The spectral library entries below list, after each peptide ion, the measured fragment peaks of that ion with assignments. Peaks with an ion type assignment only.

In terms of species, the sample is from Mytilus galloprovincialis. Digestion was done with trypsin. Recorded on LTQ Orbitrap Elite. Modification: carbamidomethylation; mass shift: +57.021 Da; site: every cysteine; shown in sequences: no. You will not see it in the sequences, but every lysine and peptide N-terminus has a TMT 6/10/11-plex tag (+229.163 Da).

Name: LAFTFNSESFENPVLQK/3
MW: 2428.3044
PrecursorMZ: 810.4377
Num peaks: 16
120.080 100 imm F
230.168 99 cleaved tag
315.257 19 a1
343.251 19 b1
376.273 52 y1
414.288 27 b2
487.305 20 y2-NH3
504.330 39 y2
561.356 37 b3
617.413 74 y3
662.403 51 b4
716.479 14 y4
813.535 49 y5
923.505 34 b6
1139.578 15 b8
1208.601 34 b9-H2O
P(correct): 0.99